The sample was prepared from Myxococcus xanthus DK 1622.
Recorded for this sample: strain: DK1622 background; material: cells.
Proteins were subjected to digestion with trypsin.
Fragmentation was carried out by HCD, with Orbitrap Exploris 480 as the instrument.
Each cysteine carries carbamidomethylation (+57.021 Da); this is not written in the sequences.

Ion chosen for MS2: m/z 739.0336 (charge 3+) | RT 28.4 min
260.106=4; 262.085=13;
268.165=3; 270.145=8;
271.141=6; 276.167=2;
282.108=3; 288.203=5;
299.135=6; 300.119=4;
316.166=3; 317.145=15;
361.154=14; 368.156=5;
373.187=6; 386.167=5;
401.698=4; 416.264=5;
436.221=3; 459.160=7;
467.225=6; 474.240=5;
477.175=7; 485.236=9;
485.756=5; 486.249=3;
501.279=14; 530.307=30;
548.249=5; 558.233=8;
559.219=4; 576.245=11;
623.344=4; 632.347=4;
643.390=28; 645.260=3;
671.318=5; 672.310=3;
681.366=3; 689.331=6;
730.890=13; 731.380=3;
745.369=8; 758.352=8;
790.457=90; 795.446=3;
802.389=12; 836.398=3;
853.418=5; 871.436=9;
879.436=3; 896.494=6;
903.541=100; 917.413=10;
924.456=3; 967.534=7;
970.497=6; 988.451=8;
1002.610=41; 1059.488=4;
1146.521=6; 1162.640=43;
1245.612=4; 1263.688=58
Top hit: AAQMDGAILVVSAADGPM(+15.99)PQTR [0.98]
Modifications: oxidation on M18 | Chemical formula: C92H155N27O32S2 | Bond coverage: 13 of 21 | Measured neutral mass: 2214.079 Da | Residues the ladder does not order: A1-Q3, M4-A7, P17-M18, P19-Q20, T21-R22
Labelled peaks:
- 271.141: b3
- 276.167: y2
- 373.187: y6^2+
- 401.698: y7^2+
- 501.279: y4
- 645.260: b7
- 681.366: y6-CH4SO
- 745.369: y6
- 758.352: b8
- 802.389: y7
- 853.418: b9-H2O
- 871.436: b9
- 917.413: y8
- 924.456: y9-CH4SO
- 970.497: b10
- 988.451: y9
- 1059.488: y10
- 1146.521: y11